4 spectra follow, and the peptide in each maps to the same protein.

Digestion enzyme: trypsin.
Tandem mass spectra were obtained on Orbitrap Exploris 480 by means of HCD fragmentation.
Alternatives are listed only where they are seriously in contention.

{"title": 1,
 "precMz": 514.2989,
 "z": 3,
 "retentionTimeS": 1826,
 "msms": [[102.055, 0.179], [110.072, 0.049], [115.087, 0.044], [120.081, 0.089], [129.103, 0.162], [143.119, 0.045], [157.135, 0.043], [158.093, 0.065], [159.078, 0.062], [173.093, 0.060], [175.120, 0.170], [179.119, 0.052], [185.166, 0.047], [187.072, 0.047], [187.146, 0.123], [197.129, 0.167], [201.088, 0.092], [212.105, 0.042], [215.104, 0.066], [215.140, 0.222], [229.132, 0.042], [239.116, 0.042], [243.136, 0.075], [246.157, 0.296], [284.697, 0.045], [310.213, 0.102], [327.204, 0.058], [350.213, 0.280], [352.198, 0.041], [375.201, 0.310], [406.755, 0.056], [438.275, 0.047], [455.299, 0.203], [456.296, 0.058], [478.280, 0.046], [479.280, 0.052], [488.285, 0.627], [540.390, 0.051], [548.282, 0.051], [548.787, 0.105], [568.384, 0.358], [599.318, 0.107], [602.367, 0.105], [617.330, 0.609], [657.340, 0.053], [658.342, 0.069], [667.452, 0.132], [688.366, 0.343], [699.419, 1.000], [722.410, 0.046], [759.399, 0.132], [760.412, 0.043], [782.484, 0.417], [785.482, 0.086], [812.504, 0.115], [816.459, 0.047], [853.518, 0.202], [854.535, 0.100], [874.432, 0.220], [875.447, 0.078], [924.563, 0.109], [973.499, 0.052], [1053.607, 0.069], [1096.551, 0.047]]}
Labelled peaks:
m/z 488.29: y4
m/z 617.33: y5
m/z 782.48: b7
m/z 568.38: b5
m/z 688.37: y6
m/z 375.20: y3
m/z 246.16: y2
m/z 215.14: int EL-CO
m/z 874.43: y8
m/z 455.30: b4
m/z 853.52: b8
m/z 102.06: Imm-E
m/z 175.12: y1
m/z 667.45: b6
m/z 759.40: y7
m/z 924.56: b9
m/z 599.32: y5-H2O
m/z 201.09: int AE
m/z 243.14: int EL
m/z 1053.61: b10
m/z 215.10: int VD
m/z 158.09: y1-NH3
m/z 159.08: int DA-CO
m/z 173.09: int AE-CO
m/z 327.20: int LNV
m/z 973.50: y9
m/z 540.39: a5
m/z 438.28: b4-NH3
m/z 187.07: int DA
m/z 284.70: b5^2+
m/z 229.13: y2-NH3
Proposed peptide: KLNVLVDAAELEAR (high, 99%)

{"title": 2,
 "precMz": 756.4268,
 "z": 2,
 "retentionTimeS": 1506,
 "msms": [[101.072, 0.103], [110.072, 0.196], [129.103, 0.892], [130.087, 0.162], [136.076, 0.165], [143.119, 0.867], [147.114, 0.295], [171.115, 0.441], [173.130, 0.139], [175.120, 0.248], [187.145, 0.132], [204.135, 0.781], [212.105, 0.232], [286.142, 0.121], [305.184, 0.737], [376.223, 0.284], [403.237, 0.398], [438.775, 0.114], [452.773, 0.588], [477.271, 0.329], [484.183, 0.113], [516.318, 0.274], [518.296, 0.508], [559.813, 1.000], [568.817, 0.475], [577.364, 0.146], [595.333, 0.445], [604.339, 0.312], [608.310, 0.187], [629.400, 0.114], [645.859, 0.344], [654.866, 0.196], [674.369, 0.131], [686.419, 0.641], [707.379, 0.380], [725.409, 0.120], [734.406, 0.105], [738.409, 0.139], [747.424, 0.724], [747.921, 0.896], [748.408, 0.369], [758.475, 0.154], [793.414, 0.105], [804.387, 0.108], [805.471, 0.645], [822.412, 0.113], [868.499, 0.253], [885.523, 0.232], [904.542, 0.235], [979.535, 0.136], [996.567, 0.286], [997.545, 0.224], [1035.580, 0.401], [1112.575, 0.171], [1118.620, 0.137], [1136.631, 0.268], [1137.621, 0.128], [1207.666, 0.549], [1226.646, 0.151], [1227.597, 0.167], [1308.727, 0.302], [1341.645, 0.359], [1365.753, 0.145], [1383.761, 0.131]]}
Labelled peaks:
m/z 559.81: b10-H2O^2+
m/z 747.92: precursor-NH3^2+
m/z 129.10: y1-H2O
m/z 143.12: int GL-CO
m/z 204.14: y2
m/z 305.18: y3
m/z 747.42: precursor-H2O^2+
m/z 805.47: b7
m/z 452.77: b8^2+
m/z 1207.67: b11
m/z 518.30: b9^2+
m/z 568.82: b10^2+
m/z 595.33: b11-H2O^2+
m/z 171.12: int GL
m/z 1035.58: b9
m/z 403.24: b7^2+
m/z 707.38: y7
m/z 645.86: b12-H2O^2+
m/z 477.27: y5
m/z 604.34: b11^2+
m/z 1308.73: b12
m/z 147.11: y1
m/z 376.22: y4
m/z 1136.63: b10
m/z 904.54: b8
m/z 110.07: Imm-H
m/z 654.87: b12^2+
m/z 608.31: y6
m/z 130.09: y1-NH3
m/z 577.36: b5
m/z 1365.75: b13
m/z 1118.62: b10-H2O
m/z 674.37: b13-H2O^2+
m/z 822.41: y8
m/z 804.39: y8-H2O
Proposed peptide: RGLLHLDVMTATGK (high, 99%)

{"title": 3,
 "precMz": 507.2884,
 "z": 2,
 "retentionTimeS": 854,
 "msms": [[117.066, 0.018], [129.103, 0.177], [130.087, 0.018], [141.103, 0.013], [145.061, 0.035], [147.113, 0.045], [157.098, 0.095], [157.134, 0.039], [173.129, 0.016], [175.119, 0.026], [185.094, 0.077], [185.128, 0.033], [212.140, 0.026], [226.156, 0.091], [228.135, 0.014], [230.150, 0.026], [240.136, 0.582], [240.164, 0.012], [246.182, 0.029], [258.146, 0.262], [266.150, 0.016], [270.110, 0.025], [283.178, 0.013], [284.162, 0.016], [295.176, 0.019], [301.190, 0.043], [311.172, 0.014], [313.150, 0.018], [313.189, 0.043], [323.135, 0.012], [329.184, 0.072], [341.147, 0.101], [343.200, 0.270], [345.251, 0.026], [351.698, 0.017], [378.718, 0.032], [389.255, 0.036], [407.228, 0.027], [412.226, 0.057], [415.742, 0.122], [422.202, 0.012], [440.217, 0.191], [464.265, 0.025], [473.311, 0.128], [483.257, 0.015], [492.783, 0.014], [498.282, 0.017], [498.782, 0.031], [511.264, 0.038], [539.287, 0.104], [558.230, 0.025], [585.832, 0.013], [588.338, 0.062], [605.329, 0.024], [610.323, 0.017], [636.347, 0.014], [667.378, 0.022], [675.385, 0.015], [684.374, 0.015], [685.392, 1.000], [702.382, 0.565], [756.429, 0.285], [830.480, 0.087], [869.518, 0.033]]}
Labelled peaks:
m/z 685.39: y7
m/z 240.14: b3-H2O
m/z 756.43: y8
m/z 343.20: y7^2+
m/z 258.15: b3
m/z 440.22: int PDGAV
m/z 129.10: y1-H2O
m/z 473.31: y5
m/z 539.29: int PDGAVV
m/z 341.15: int APDG
m/z 329.18: b4
m/z 588.34: y6
m/z 147.11: y1
m/z 301.19: a4
m/z 157.13: int LA-CO
m/z 145.06: b2
m/z 869.52: y9
m/z 185.13: int LA
m/z 378.72: y8^2+
m/z 246.18: y2
m/z 230.15: a3
m/z 345.25: y3
m/z 270.11: int PDG
m/z 667.38: y7-H2O
m/z 130.09: y1-NH3
m/z 117.07: a2
m/z 498.28: precursor-H2O^2+
m/z 228.14: int GAV
m/z 311.17: b4-H2O
Proposed peptide: GSLAPDGAVVK (high, 99%)

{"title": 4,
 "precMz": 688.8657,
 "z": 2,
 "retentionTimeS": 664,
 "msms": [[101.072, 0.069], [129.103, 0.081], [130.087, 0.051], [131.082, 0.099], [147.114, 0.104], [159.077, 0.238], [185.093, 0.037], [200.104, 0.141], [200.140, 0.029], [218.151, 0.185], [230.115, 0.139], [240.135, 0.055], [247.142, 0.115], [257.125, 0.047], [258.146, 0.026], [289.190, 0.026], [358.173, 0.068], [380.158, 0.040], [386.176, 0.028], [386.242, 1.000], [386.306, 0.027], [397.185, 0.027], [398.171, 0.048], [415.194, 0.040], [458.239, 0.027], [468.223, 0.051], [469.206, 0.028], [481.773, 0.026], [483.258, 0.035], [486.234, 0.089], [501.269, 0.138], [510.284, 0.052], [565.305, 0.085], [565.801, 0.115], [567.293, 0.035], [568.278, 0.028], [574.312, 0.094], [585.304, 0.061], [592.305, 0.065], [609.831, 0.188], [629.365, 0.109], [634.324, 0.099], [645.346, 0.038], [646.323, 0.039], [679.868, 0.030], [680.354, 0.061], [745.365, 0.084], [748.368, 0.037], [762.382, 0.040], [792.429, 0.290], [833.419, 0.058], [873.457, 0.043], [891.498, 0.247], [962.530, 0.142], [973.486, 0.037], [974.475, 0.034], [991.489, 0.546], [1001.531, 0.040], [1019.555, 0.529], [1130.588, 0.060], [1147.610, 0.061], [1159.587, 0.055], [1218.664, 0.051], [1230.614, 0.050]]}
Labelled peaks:
m/z 386.24: y4
m/z 991.49: b10
m/z 1019.56: y10
m/z 792.43: y7
m/z 891.50: y8
m/z 159.08: b2
m/z 609.83: y12^2+
m/z 218.15: y2
m/z 962.53: y9
m/z 200.10: int AQ
m/z 230.12: b3
m/z 501.27: y5
m/z 565.80: y11-NH3^2+
m/z 629.37: y6
m/z 147.11: y1
m/z 131.08: a2
m/z 574.31: y11^2+
m/z 486.23: b6
m/z 565.31: y11-H2O^2+
m/z 129.10: y1-H2O
m/z 101.07: Imm-Q
m/z 358.17: b4
m/z 585.30: b7
m/z 1147.61: y11
m/z 680.35: precursor-NH3^2+
m/z 1130.59: y11-NH3
m/z 240.14: int PAA
m/z 1159.59: b12
m/z 510.28: y10^2+
m/z 468.22: b6-H2O
m/z 1218.66: y12
m/z 130.09: y1-NH3
m/z 1230.61: b13
m/z 398.17: b5-NH3
m/z 257.13: int AQG
m/z 415.19: b5
m/z 645.35: y13^2+
m/z 748.37: b8
m/z 973.49: b10-H2O
m/z 483.26: y5-H2O
m/z 567.29: b7-H2O
m/z 974.48: b10-NH3
m/z 679.87: precursor-H2O^2+
m/z 200.14: y2-H2O
m/z 469.21: b6-NH3
m/z 568.28: b7-NH3
m/z 397.19: b5-H2O
m/z 458.24: a6
m/z 289.19: y3
m/z 481.77: y9^2+
Proposed peptide: SAAQGAVYKDPAAK (high, 99%)

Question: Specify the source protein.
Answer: Dihydroxy-acid dehydratase (ilvD, A0A4P6HF65, Solidesulfovibrio carbinolicus).

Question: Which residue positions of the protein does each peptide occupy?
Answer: RGLLHLDVMTATGK (330-343), GSLAPDGAVVK (379-389), KLNVLVDAAELEAR (507-520), SAAQGAVYKDPAAK (545-558).

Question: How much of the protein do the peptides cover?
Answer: Coverage = 53/558 residues = 9%.